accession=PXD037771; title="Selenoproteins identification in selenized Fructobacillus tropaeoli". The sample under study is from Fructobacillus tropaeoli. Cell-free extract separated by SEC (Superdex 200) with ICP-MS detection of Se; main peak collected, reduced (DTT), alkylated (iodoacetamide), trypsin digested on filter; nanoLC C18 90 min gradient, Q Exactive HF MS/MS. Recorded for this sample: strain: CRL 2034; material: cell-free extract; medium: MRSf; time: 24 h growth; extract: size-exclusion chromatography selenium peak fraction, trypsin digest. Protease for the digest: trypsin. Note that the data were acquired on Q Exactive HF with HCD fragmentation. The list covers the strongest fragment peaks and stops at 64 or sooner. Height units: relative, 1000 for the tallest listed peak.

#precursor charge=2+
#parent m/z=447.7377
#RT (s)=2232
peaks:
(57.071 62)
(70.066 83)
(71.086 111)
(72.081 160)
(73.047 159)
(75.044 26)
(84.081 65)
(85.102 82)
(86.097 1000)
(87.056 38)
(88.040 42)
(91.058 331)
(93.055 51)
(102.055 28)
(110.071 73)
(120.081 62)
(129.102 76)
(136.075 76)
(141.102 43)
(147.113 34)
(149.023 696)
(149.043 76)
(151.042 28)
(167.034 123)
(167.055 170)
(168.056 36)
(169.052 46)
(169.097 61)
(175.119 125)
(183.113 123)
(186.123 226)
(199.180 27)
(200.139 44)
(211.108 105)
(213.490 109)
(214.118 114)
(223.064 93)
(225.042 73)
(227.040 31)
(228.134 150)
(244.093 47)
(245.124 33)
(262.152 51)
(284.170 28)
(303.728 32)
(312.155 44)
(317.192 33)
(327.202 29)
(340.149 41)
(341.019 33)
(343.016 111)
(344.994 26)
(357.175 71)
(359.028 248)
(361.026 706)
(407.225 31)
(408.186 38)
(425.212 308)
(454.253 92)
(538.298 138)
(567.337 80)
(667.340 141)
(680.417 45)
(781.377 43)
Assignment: LNEIYSR
Probability correct: 99%
Monoisotopic mass: 893.4607 Da; Error: +0.2 ppm; Cleavages seen: 6 of 6; Source protein: Isoleucine--tRNA ligase (ileS, A0A3F3H804); Organism: Fructobacillus tropaeoli
Interpreted peaks: y1+ 175.119, y2+ 262.152, y3+ 425.212, y4+ 538.298, y5+ 667.340, y6+ 781.377, b2+ 228.134, b3+ 357.175, y2-NH3+ 245.124, y3-NH3+ 408.186, b2-NH3+ 211.108, b3-NH3+ 340.149, a2+ 200.139, imm(L/I) 86.097, imm(N) 87.056, imm(E) 102.055, imm(Y) 136.075